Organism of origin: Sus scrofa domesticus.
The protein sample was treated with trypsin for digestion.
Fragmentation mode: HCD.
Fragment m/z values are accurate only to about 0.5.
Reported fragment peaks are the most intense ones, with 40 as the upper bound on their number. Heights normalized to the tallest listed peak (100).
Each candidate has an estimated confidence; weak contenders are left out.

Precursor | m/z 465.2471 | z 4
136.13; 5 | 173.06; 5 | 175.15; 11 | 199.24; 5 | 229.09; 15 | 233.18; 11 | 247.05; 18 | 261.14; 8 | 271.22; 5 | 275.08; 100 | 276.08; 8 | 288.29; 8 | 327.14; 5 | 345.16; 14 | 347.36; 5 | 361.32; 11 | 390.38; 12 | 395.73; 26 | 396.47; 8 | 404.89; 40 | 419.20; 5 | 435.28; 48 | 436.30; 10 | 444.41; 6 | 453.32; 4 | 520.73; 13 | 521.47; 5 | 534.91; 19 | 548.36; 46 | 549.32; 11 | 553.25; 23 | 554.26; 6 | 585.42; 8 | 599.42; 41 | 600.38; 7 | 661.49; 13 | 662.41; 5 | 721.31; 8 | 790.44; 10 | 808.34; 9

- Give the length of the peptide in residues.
  16 residues in total.

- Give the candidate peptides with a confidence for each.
  RDSGHPASPYEIIFLR (prob. 0.99)

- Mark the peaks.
  275.08 (y4^2+), 435.28 (y3), 548.36 (y4), 599.42 (b11^2+), 404.89 (b8^2+), 395.73 (b8-H2O^2+ or y6^2+), 553.25 (b5), 534.91 (b10^2+), 661.49 (y5), 175.15 (y1), 549.32 (y4 iso1), 361.32 (b7^2+), 436.30 (y3 iso1), 790.44 (y6), 808.34 (b8), 721.31 (b7), 288.29 (y2), 444.41 (b9-H2O^2+), 554.26 (b5 iso1), 271.22 (y2-NH3), 136.13 (Y immonium), 662.41 (y5 iso1), 453.32 (b9^2+)

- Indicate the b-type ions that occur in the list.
  b5, b7, b8, b9, b10 and b11.